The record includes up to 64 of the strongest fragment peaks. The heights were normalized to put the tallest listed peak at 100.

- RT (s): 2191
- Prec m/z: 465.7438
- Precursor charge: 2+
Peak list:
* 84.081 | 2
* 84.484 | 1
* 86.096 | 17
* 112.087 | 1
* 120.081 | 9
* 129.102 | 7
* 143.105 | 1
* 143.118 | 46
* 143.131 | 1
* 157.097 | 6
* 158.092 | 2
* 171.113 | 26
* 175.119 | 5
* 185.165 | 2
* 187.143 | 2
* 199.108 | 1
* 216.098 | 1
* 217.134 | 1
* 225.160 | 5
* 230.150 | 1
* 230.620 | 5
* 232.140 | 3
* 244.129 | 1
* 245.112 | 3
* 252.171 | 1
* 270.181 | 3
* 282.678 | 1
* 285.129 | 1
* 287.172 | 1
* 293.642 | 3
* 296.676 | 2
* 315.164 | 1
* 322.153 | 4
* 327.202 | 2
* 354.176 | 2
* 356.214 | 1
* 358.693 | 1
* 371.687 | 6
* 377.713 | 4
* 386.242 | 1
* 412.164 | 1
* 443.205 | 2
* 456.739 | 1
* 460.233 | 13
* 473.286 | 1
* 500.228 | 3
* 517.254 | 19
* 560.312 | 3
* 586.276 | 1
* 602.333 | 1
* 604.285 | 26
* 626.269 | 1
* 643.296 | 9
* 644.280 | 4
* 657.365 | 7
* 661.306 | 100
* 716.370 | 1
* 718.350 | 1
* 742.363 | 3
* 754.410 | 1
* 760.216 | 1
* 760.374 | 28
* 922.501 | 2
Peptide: GLVGSGPMGR, 0.99
PTMs: none
Mass error: -2.4 ppm
Backbone bonds with an ion: 7 of 9
Neutral mass: 929.473 Da
Specificity: one end was not made by the enzyme
Interpreted peaks: 86.096 imm(L/I), 112.087 imm(R-NH3), 129.102 VG-CO internal, 143.118 a2, 157.097 VG internal, 158.092 y1-NH3, 171.113 b2, 175.119 y1, 232.140 y2, 244.129 VGS internal, 252.171 b3-H2O, 270.181 b3, 293.642 y6-H2O(2+), 322.153 y7-H2O(2+), 327.202 b4, 371.687 y8-H2O(2+), 443.205 y4-NH3, 456.739 precursor-H2O(2+), 460.233 y4, 500.228 y5-NH3, 517.254 y5, 586.276 y6-H2O, 604.285 y6, 643.296 y7-H2O, 644.280 y7-NH3, 661.306 y7, 742.363 y8-H2O, 760.374 y8

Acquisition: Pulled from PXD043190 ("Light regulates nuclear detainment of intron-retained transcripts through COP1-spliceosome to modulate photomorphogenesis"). Source species: Arabidopsis thaliana. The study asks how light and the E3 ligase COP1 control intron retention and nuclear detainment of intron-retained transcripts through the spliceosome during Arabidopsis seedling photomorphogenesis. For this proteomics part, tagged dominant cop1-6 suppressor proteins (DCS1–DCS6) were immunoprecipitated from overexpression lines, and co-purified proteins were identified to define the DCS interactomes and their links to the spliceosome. Conditions of this sample: genotype: DCS2 overexpression (YFP tag); treatment: immunoprecipitation bait DCS2 (YFP tag). The peptides come from proteins digested with trypsin. The instrument in this experiment was Orbitrap Fusion; ions were fragmented by HCD.